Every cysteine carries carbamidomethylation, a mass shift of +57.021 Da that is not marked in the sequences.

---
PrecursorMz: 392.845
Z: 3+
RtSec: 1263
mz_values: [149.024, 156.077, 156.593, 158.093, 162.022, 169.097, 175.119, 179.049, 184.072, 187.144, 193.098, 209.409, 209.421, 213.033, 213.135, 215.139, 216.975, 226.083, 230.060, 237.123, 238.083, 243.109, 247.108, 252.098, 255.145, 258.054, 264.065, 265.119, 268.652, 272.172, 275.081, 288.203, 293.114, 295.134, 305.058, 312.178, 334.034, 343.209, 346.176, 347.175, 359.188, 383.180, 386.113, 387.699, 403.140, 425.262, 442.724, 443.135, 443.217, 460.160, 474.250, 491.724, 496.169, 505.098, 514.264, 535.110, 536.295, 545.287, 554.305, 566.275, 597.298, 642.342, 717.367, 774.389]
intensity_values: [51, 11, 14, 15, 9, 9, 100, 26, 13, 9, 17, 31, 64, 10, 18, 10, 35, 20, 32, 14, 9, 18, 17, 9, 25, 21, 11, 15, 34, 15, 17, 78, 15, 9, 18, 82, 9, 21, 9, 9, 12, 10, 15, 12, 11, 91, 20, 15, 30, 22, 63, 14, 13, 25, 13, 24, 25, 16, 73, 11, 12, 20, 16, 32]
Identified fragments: 175.12 -> y1 +R, 312.18 -> y2 +H, 156.59 -> y2++, 425.26 -> y3 +L, 213.14 -> y3++, 554.31 -> y4 +E, 717.37 -> y5 +Y, 359.19 -> y5++, 774.39 -> y6 +G, 387.70 -> y6++, 275.08 -> b2 +CN, 403.14 -> b3 +Q, 460.16 -> b4 +G, 158.09 -> y1-NH3, 536.30 -> y4-H2O, 268.65 -> y4-H2O++, 442.72 -> y7-H2O++, 443.22 -> y7-NH3++, 258.05 -> b2-NH3, 386.11 -> b3-NH3, 443.14 -> b4-NH3, 243.11 -> internal NQ, 265.12 -> internal YE-CO, 293.11 -> internal YE
Candidate sequences: {"CNQGYELHR": "99%"}
Chemical formula: C48H73N17O16S | Calculated mass: 1175.5142 Da | Share of listed intensity explained: 47% | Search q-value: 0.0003 | From protein: EGF-containing fibulin-like extracellular matrix protein 2 (Efemp2, Q9WVJ9) | Taxon: Mus musculus | Observed mass: 1175.513 Da

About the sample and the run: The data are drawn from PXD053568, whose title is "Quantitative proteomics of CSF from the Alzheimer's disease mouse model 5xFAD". The sample analysed here came from Mus musculus. The peptides result from digestion with trypsin. Mass spectrometer Q Exactive HF, fragmentation HCD.